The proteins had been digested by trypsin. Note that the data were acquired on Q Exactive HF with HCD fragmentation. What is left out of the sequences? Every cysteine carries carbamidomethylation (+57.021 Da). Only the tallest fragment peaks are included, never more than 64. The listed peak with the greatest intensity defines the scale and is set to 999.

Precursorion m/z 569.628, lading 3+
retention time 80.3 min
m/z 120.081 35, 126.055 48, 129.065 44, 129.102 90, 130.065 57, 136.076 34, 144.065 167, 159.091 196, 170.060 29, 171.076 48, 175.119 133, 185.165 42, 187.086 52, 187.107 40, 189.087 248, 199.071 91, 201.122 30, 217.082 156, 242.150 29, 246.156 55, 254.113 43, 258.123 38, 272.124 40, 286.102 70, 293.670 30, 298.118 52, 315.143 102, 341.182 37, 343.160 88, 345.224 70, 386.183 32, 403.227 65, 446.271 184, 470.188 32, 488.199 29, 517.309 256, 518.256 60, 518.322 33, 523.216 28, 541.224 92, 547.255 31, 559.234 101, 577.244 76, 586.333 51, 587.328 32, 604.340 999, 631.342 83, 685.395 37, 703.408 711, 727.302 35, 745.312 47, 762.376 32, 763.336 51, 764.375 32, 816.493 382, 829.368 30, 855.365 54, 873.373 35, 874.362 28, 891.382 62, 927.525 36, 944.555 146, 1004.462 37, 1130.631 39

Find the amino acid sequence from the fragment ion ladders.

Precursor at m/z 569.628 and 3+, hence neutral mass 1705.862 Da.

y series, C-terminal residue first, counted from water plus a proton (19.018):
y1 175.119: +156.101 = R
y2 246.156: +71.037 = A
y3 345.224: +99.068 = V
y4 446.271: +101.047 = T
y5 517.309: +71.038 = A
y6 604.340: +87.031 = S
y7 703.408: +99.068 = V
y8 816.493: +113.085 = L/I
y9 944.555: +128.062 = Q
y10 1130.631: +186.076 = W
Last y -> MH+ (whole peptide): 576.24 = a stretch of undetermined residues

The b ions, taken from the N-terminus, build up from a proton (1.007):
b2 217.082: +216.075 = a gap consistent with D + T, or E + S
b 577.244: +360.162 = a stretch of undetermined residues
b 891.382: +314.138 = a gap consistent with Q + W
b 1004.462: +113.080 = L/I

Combined: (216.075 Da)(360.162 Da)WQLVSATVAR. These steps give only the mass of each gap. Each L may be isoleucine.

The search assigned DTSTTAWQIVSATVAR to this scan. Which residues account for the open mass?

- DT: calculated 216.075, observed 216.075
- STTA: calculated 360.164, observed 360.162
Whole peptide: calculated 1705.864 Da, measured 1705.862.

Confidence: very high, 99%
Assignments:
  159.091 W immonium
  175.119 y1
  187.107 internal VS
  189.087 a2
  199.071 b2-H2O
  201.122 internal TV
  217.082 b2
  242.150 internal QI
  246.156 y2
  258.123 internal AW
  286.102 b3-H2O
  293.670 y6-H2O 2+
  315.143 internal WQ
  345.224 y3
  386.183 internal AWQ
  446.271 y4
  488.199 b5-H2O
  517.309 y5
  559.234 b6-H2O
  577.244 b6
  586.333 y6-H2O
  604.340 y6
  685.395 y7-H2O
  703.408 y7
  745.312 b7-H2O
  816.493 y8
  873.373 b8-H2O
  874.362 b8-NH3
  891.382 b8
  927.525 y9-NH3
  944.555 y9
  1004.462 b9
  1130.631 y10